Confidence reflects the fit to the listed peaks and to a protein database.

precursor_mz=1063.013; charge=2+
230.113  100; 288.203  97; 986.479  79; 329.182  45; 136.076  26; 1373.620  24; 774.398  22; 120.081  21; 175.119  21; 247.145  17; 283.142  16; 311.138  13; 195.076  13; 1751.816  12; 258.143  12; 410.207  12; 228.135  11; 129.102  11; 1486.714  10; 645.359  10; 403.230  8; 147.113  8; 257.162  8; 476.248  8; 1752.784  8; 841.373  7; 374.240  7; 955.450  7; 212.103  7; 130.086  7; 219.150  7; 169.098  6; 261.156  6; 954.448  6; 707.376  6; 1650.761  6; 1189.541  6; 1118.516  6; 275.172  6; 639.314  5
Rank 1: TQVFYIGTNDPDELEDIR
Certainty: high, 99%
Alternative assignments: -
PTMs: none | Formula: C93H141N23O34 | Theoretical neutral mass: 2124.0011 Da | Intensity explained: 79% | Backbone bonds with an ion: 11 of 17 | Measured neutral mass: 2124.011 Da | Stretches of unproven order: T1-Q2, G7-D10, P11-D12, L14-E15
What each peak is:
  230.113 b2
  288.203 y2
  986.479 y8
  329.182 b3
  136.076 immonium Y
  1373.620 y12
  774.398 y6
  120.081 immonium F
  175.119 y1
  247.145 int VF
  283.142 int FY-CO
  311.138 int FY
  410.207 int VFY
  228.135 int QV
  1486.714 y13
  645.359 y5
  403.230 y3
  476.248 b4
  212.103 b2-H2O
  219.150 int VF-CO
  639.314 b5

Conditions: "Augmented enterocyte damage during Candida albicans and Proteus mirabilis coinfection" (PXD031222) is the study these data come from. The study covers Candida albicans and Proteus mirabilis HI4320. Sample details: strain: HI4320; medium: KBM cell culture medium; treatment: none (unconditioned medium); time: 5 h. The peptides result from digestion with trypsin. Note that the instrument was Q Exactive HF.